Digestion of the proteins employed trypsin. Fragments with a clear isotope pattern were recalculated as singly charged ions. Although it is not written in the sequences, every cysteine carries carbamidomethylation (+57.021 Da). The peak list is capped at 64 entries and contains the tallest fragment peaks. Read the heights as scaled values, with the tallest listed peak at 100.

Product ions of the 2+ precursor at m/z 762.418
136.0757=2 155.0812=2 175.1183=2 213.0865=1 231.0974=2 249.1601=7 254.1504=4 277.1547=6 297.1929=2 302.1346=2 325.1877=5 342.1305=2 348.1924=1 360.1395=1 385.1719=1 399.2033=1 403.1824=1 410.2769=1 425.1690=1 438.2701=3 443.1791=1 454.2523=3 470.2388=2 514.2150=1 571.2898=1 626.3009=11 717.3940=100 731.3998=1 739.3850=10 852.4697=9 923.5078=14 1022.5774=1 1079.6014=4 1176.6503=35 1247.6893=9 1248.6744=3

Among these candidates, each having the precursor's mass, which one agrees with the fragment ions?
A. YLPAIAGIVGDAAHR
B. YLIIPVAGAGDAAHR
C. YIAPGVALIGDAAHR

Candidate C, YIAPGVALIGDAAHR. Matched b and y ions by option: 6 for A, 5 for B and 12 for C.

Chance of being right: 0.99
Assigned peaks:
- y12, 1176.65
- y9, 923.51
- y6, 626.30
- y7, 739.39
- y8, 852.47
- y13, 1247.69
- a2, 249.16
- b2, 277.15
- internal APGV, 325.19
- y11, 1079.60
- internal PGV, 254.15
- y4, 454.25
- internal PGVAL, 438.27
- imm Y, 136.08
- internal PG, 155.08
- y1, 175.12
- b3, 348.19
- y10, 1022.58